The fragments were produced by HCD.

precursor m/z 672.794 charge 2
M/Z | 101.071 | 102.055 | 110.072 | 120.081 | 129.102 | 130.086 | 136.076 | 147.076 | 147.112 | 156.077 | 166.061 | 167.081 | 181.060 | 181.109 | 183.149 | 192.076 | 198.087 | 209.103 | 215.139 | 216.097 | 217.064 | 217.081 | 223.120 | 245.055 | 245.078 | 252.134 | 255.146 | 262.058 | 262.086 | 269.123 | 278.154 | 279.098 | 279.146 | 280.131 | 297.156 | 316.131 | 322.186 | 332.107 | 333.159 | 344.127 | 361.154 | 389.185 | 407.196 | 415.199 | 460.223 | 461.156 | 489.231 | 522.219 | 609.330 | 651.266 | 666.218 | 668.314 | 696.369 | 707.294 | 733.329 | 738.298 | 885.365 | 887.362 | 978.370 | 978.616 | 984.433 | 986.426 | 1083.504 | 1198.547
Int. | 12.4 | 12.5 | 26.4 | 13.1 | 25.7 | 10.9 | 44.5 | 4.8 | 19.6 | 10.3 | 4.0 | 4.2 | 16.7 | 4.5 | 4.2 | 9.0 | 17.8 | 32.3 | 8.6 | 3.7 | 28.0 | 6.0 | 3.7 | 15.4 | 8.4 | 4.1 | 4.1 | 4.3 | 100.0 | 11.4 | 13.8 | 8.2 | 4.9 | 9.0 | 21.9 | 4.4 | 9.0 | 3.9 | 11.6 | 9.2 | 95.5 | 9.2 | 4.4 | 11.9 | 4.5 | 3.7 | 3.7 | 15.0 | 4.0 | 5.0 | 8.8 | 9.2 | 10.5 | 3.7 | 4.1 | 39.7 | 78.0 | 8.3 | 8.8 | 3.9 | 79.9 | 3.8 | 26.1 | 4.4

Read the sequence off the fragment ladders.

The neutral mass of the precursor (m/z 672.794, 2+) is 1343.573 Da.

The y series is read from the C-terminus and starts from water plus a proton (19.018):
y1 147.112: +128.094 = K
y2 278.154: +131.042 = M
y3 407.196: +129.042 = E
y4 522.219: +115.023 = D
y5 651.266: +129.047 = E
y6 738.298: +87.032 = S
y7 885.365: +147.067 = F
y8 984.433: +99.068 = V
y9 1083.504: +99.071 = V
End of the y ladder to MH+: 261.08 = maybe C(+57.02) + T, or M(+15.99) + N; order not shown

Start at 1.007 (a proton) and follow the b series from the N-terminus:
b2 262.086: +261.079 = maybe C(+57.02) + T, or M(+15.99) + N; order not shown
b3 361.154: +99.068 = V
b4 460.223: +99.069 = V

From these steps alone: <gap 261.079>VVFSEDEMK.

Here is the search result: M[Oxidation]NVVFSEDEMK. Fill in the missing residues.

The gap of 261.079 is M[Oxidation]N, calculated 261.078.
Peptide mass: 1343.574 Da (calculated).

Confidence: confident
Peaks accounted for: y1 +K 147.112, y2 +M 278.154, y3 +E 407.196, y4 +D 522.219, y5 +E 651.266, y6 +S 738.298, y7 +F 885.365, y8 +V 984.433, y9 +V 1083.504, b2 +M[Oxidation]N 262.086, b3 +V 361.154, b4 +V 460.223, y1-H2O 129.102, y1-NH3 130.086, y3-H2O 389.185, b2-CH4SO 198.087, b3-CH4SO 297.156, b3-NH3 344.127, a3 333.159, int SE 217.081, int ED 245.078, int SED 332.107, imm. E 102.055, imm. F 120.081